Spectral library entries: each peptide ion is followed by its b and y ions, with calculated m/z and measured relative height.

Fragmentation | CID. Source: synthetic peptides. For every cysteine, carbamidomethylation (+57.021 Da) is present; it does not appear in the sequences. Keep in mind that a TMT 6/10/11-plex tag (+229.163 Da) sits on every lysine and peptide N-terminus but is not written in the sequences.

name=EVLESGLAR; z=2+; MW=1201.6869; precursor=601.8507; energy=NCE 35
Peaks
175.1190;70 [y1] 246.1561;20 [y2]
359.2401;380 [y3] 416.2616;50 [y4]
458.2812;280 [b2] 503.2936;1000 [y5]
571.3653;300 [b3] 632.3362;110 [y6]
700.4079;820 [b4] 745.4203;310 [y7]
787.4399;80 [b5] 844.4887;860 [y8]
957.5454;340 [b7] 1028.5825;300 [b8]
$$$$

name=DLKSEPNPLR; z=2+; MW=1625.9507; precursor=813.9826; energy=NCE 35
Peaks
345.1971;50 [b1] 385.2558;40 [y3]
458.2812;60 [b2] 516.3105;30 [b5^2]
564.8369;20 [b6^2] 585.3456;20 [y8^2]
596.3515;710 [y5] 621.8583;100 [b7^2]
641.8876;1000 [y9^2] 670.3847;60 [b8^2]
725.3940;40 [y6] 726.9268;100 [b9^2]
815.5391;10 [b3] 902.5712;50 [b4]
1031.6138;500 [b5] 1128.6665;20 [b6]
1169.6840;40 [y8] 1242.7095;90 [b7]
1282.7681;60 [y9] 1452.8462;80 [b9]
$$$$

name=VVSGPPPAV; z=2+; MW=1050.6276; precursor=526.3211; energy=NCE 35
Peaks
286.1761;143 [y3] 329.2386;48 [b1]
383.2289;1000 [y4] 428.3070;238 [b2]
480.2816;572 [y5] 515.3391;191 [b3]
537.3031;143 [y6] 572.3605;715 [b4]
624.3351;143 [y7] 669.4133;667 [b5]
766.4661;191 [b6] 934.5559;143 [b8]
$$$$

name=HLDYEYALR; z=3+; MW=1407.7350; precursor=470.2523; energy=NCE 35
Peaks
175.1190;80 [y1] 184.1182;10 [b1^2]
240.6602;20 [b2^2] 261.6554;80 [y4^2]
288.2030;90 [y2] 298.1737;800 [b3^2]
326.1767;10 [y5^2] 359.2401;320 [y3]
367.2291;290 [b1] 379.7054;330 [b4^2]
407.7083;160 [y6^2] 444.2267;1000 [b5^2]
465.2218;40 [y7^2] 480.3132;90 [b2]
521.7639;30 [y8^2] 522.3035;940 [y4]
525.7583;270 [b6^2] 561.2769;60 [b7^2]
595.3401;430 [b3] 617.8189;20 [b8^2]
651.3461;340 [y5] 758.4034;110 [b4]
814.4094;260 [y6] 887.4460;90 [b5]
929.4363;50 [y7]
$$$$

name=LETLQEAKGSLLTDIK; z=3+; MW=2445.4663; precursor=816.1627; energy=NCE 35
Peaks
343.2543;50 [b1] 376.2757;100 [y1]
472.2969;100 [b2] 489.3598;470 [y2]
573.3445;60 [b3] 604.3867;60 [y3]
686.4286;290 [b4] 705.4344;120 [y4]
714.9268;70 [b9^2] 716.9606;50 [y9^2]
752.4792;230 [y10^2] 758.4427;260 [b10^2]
818.5185;10 [y5] 871.5269;230 [b12^2]
881.0297;50 [y12^2] 922.0507;80 [b13^2]
931.6025;60 [y6] 937.5718;60 [y13^2]
943.5298;150 [b6] 979.5641;1000 [b14^2]
988.0956;150 [y14^2] 1014.5669;50 [b7]
1018.6346;40 [y7] 1036.1062;100 [b15^2]
1052.6169;140 [y15^2] 1075.6560;120 [y8]
$$$$

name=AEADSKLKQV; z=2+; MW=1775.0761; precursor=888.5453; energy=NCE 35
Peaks
301.2073;90 [b1] 430.2499;120 [b2]
501.2870;60 [b3] 530.8056;100 [b6^2]
537.3760;40 [y5^2] 580.8920;970 [y6^2]
587.3476;60 [b7^2] 603.4027;200 [y3]
616.3140;720 [b4] 638.4055;70 [y7^2]
673.9240;250 [y8^2] 703.3460;40 [b5]
716.4868;260 [y4] 738.4453;120 [y9^2]
765.9766;750 [b8^2] 830.0059;1000 [b9^2]
1060.6039;90 [b6] 1073.7446;20 [y5]
1160.7767;620 [y6] 1173.6880;130 [b7]
1275.8037;80 [y7] 1346.8408;140 [y8]
1475.8834;60 [y9]
$$$$

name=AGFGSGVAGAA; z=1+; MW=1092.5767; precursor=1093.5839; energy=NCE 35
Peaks
358.2288;60 [b2] 505.2972;180 [b3]
562.3187;140 [b4] 649.3507;230 [b5]
706.3721;600 [b6] 793.3839;40 [y10]
805.4406;1000 [b7] 876.4777;870 [b8]
933.4991;670 [b9] 1004.5363;830 [b10]
$$$$

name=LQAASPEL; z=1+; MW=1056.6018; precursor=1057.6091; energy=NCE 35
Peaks
343.2543;60 [b1] 358.1973;20 [y3]
471.3128;200 [b2] 542.3500;260 [b3]
613.3871;490 [b4] 700.4191;1000 [b5]
715.3621;20 [y7] 797.4719;10 [b6]
926.5145;290 [b7]
$$$$

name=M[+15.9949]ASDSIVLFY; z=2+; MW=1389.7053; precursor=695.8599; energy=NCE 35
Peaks
329.1496;474 [y2] 442.2336;211 [y3]
541.3021;105 [y4] 650.3017;53 [b4]
850.4178;211 [b6] 949.4862;632 [b7]
1062.5703;1000 [b8]
$$$$